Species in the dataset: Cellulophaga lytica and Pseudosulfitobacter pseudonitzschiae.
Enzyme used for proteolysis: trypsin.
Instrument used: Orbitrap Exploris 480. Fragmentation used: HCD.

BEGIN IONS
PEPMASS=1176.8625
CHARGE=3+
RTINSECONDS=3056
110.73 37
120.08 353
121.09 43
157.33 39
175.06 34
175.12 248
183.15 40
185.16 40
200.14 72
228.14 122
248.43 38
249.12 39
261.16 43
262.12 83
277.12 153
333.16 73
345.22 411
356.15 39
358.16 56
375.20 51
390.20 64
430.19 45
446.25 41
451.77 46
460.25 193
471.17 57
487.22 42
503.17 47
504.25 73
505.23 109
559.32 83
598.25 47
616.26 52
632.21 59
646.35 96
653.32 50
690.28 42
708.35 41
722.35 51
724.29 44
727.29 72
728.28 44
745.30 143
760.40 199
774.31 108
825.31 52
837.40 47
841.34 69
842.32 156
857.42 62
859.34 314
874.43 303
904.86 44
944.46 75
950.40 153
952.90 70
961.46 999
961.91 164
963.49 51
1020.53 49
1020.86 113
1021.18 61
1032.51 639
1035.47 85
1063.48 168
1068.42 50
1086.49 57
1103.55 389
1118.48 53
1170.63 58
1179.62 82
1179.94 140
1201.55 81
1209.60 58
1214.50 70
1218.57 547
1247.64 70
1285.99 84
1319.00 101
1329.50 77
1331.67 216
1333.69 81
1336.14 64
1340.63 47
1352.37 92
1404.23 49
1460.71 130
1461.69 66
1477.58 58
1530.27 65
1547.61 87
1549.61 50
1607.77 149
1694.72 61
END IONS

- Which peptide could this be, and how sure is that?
  1. INSDGEENPEEDFAFNIFELDAASNNSVDGIR (99%)

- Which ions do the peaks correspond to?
  imm. F	120.08
imm. F isotope	121.09
y1	175.12
a2	200.14
b2	228.14
internal-FE-CO	249.12
internal-IF	261.16
internal-FN	262.12
internal-FE	277.12
internal-AFN	333.16
y3	345.22
internal-ELD	358.16
internal-FNI	375.20
internal-IFE	390.20
b4	430.19
y4	460.25
internal-PEED	471.17
b5	487.22
internal-NIFE	504.25
internal-FELD	505.23
y5	559.32
b6-H2O	598.25
b6	616.26
y6	646.35
y14-NH3++	722.35
b7-H2O	727.29
b7-NH3	728.28
b7	745.30
y7	760.40
b8-H2O	841.34
b8-NH3	842.32
y8-NH3	857.42
b8	859.34
y8	874.43
y9-NH3	944.46
y9	961.46
y10	1032.51
b10-NH3	1068.42
y11	1103.55
y12-NH3	1201.55
b11	1214.50
y12	1218.57
b12	1329.50
y13	1331.67
y14	1460.71
b14	1547.61
y15	1607.77

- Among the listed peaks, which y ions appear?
  y1, y3, y4, y5, y6, y7, y8, y9, y10, y11, y12, y13, y14 and y15.